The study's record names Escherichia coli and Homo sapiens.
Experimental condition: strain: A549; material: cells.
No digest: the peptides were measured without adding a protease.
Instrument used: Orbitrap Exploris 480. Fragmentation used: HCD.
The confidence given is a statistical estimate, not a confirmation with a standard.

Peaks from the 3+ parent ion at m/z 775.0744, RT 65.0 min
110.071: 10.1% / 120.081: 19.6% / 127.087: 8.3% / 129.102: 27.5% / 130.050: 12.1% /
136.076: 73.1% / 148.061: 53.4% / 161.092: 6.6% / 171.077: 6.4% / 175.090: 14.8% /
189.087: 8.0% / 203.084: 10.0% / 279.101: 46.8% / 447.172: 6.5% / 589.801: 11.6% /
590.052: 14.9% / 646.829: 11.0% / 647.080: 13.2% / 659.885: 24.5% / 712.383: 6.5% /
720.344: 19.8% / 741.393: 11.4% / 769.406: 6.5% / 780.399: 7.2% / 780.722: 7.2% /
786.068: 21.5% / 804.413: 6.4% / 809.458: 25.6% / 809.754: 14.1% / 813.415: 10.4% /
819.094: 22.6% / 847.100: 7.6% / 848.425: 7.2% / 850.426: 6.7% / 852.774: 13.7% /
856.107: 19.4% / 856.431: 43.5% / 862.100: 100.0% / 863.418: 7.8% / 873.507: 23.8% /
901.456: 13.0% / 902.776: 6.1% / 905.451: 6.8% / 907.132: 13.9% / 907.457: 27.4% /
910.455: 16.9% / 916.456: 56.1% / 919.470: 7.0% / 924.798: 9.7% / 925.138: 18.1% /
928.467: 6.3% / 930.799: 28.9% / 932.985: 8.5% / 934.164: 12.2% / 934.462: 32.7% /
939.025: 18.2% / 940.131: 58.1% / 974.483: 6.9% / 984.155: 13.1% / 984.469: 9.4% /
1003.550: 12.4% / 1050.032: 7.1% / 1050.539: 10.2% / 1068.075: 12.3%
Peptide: TSEEMKAIDGLNRNVRYLTL (prob. 90%)
Modifications: none
Explained intensity: 21%
Bond coverage: 7 of 19
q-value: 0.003
Order not fixed by the main ion series: A7-D9, G10-L20
Explained peaks: 136.076 -> immonium Y, 809.458 -> y14 2+, 659.885 -> y11 2+, 873.507 -> y15 2+, 939.025 -> y16 2+, 1003.550 -> y17 2+, 1068.075 -> y18 2+, 741.393 -> y19 3+, 189.087 -> b2, 161.092 -> a2, 769.406 -> precursor-NH3 3+, 712.383 -> y18 3+, 447.172 -> b4, 171.077 -> b2-H2O